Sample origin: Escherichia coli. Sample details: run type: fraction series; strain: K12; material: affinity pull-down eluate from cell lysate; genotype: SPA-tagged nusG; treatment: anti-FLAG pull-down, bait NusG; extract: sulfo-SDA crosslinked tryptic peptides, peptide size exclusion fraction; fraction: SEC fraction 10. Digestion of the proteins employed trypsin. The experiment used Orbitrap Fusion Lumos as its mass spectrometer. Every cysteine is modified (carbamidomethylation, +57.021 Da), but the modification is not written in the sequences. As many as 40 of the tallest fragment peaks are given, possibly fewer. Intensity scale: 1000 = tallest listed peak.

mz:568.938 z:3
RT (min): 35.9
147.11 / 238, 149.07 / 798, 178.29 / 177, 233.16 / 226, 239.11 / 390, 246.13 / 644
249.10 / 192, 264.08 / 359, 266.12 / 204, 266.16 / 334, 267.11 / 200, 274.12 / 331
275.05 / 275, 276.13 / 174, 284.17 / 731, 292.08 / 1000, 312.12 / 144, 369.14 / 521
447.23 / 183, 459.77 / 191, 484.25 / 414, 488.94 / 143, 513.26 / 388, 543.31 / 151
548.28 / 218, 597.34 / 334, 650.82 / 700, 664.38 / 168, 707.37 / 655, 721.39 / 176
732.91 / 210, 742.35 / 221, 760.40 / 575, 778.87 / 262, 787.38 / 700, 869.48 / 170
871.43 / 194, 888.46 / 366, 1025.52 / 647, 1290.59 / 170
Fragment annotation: 147.11 is y_1 +K | 284.17 is y_2 +H | 484.25 is y_4 +AE | 597.34 is y_5 +L | 760.40 is y_6 +Y | 888.46 is y_7 +Q | 1025.52 is y_8 +H | 513.26 is y_8^2 | 650.82 is y_10^2 +FQ | 707.37 is y_11^2 +I | 787.38 is y_12^2 +C | 292.08 is b_2 +MC | 266.16 is y_2-H2O | 871.43 is y_7-NH3 | 778.87 is y_12-NH3^2 | 264.08 is a_2 | 246.13 is internal CI-CO | 249.10 is internal EH-H2O | 266.12 is internal QH | 267.11 is internal EH | 274.12 is internal CI | 276.13 is internal FQ
Rank 1: MCIFQHQYLAEHK
ID confidence: high
Could also be: none in contention
Mods: only the fixed ones
Molecular formula: C76H113N21O20S2
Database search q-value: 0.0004
Protein: Spermidine N(1)-acetyltransferase (speG, P0A952)
Protein positions: 162-174
Observed mass: 1703.792 Da
Order not shown by the fragments: F4-Q5, A10-E11